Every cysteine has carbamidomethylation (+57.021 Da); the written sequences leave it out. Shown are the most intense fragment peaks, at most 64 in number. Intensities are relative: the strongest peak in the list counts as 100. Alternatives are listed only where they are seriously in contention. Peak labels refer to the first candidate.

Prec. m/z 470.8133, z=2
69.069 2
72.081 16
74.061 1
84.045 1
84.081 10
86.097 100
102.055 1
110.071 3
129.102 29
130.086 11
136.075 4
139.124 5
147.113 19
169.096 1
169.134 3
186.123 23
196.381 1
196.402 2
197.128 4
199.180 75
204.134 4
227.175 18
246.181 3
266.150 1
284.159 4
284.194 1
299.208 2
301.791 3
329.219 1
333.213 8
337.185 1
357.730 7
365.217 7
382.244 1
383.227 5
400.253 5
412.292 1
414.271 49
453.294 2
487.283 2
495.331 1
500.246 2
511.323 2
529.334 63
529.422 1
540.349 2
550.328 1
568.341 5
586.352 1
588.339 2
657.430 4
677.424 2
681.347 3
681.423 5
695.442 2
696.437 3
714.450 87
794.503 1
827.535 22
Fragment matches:
147.113 → y1 +K
246.181 → y2 +V
333.213 → y3 +S
529.334 → y5 +PV
657.430 → y6 +K
329.219 → y6^2
714.450 → y7 +G
357.730 → y7^2
827.535 → y8 +L
414.271 → y8^2
227.175 → b2 +IL
284.194 → b3 +G
412.292 → b4 +K
695.442 → b7 +PVS
129.102 → y1-H2O
130.086 → y1-NH3
511.323 → y5-H2O
696.437 → y7-H2O
199.180 → a2
169.134 → PV-CO internal
186.123 → GK internal
197.128 → PV internal
266.150 → PVS-H2O internal
284.159 → PVS internal
299.208 → LGK internal
382.244 → GKPV internal
383.227 → PVSV internal
72.081 → immonium V
84.081 → immonium K-NH3
86.097 → immonium L/I
Peptide: ILGKPVSVK
Posterior probability: 99%
Theoretical neutral mass: 939.6117 Da
Mass error: +0.4 ppm
Explained intensity: 89%
Bonds covered: 7 of 8
From protein: HECT-type E3 ubiquitin transferase (SMACR_06263, A0A8S8ZDN5)
Neutral mass: 939.612 Da
Residues the ladder does not order: P5-V6

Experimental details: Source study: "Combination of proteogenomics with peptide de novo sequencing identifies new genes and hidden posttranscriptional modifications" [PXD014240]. organism=Sordaria macrospora. The protease used was trypsin.